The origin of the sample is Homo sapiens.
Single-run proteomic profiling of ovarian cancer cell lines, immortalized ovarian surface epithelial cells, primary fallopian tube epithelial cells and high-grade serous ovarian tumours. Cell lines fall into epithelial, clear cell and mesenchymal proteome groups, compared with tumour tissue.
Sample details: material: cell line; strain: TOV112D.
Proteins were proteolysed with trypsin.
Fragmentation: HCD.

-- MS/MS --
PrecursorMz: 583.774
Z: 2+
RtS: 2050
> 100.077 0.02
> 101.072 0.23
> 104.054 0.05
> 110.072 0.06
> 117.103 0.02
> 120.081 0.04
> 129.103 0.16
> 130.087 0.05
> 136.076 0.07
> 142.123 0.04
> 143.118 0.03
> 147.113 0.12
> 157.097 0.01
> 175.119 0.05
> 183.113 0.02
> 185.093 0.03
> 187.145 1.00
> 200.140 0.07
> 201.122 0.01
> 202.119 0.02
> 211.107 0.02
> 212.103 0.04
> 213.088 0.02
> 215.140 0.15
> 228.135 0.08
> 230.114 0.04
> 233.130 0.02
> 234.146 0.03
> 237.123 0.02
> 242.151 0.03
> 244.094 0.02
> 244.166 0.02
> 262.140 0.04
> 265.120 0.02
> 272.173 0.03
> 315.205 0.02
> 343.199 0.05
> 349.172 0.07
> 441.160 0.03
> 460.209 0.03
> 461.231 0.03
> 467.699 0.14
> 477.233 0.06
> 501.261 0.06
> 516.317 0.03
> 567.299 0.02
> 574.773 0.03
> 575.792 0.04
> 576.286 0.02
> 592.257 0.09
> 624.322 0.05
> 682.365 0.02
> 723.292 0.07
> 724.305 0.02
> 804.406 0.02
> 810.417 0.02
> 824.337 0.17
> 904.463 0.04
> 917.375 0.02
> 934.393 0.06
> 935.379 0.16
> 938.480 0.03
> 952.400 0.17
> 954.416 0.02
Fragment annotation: {"187.145": "a2", "101.072": "immonium Q", "824.337": "y7", "952.400": "y8", "129.103": "y1-H2O", "935.379": "y8-NH3", "215.140": "b2", "467.699": "y8-H2O²⁺", "147.113": "y1", "592.257": "y5", "723.292": "y6", "349.172": "y3", "934.393": "y8-H2O", "477.233": "y4", "130.087": "y1-NH3", "104.054": "immonium M", "343.199": "b3", "230.114": "internal QT", "212.103": "internal QT-H2O", "262.140": "y2", "460.209": "y4-NH3", "574.773": "precursor-H2O²⁺", "242.151": "internal IQ", "244.094": "internal DQ", "202.119": "internal QT-CO", "315.205": "a3"}
Candidate peptides:
#1 TIQTMDQSDK (very strong)
Formula: C46H79N13O20S
Monoisotopic mass: 1165.5285 Da
Share of listed intensity explained: 72%
Bond coverage: 8 of 9